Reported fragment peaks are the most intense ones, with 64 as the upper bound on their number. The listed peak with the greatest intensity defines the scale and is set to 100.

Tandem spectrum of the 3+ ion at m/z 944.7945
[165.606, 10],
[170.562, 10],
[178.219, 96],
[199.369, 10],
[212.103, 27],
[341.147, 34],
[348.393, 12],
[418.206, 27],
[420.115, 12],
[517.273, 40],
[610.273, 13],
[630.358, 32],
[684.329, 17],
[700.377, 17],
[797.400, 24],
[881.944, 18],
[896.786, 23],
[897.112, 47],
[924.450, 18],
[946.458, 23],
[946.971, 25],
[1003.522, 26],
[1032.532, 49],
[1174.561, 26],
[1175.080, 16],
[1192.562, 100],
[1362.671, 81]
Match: GSPNETELIESAK[GG]GIC[Carbamidomethyl]SSDILVQDR
Estimated confidence: highly likely, 90%
Could also be: none in contention
PTMs: a diglycine remnant of ubiquitin on K13 and carbamidomethylation on C16
Monoisotopic mass: 2831.3607 Da
Error: +0.3 ppm
Bonds covered: 8 of 24
Protein: E3 ubiquitin-protein ligase RNF213 (RNF213, Q63HN8)
Position in protein: 2903-2927
Organism: Homo sapiens
Identified fragments:
- int. PN, 212.103
- int. PNE, 341.147
- y_3, 418.206
- y_4, 517.273
- y_5, 630.358
- y_15 2+, 881.944
- y_16 2+, 946.458
- y_9, 1032.532
- y_10-H2O, 1174.561
- y_10, 1192.562
- y_12, 1362.671

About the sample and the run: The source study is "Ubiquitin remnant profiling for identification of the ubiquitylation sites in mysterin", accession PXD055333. Source organism: Homo sapiens. Peptides were produced with trypsin as the protease. Measured on Orbitrap Fusion Lumos (HCD).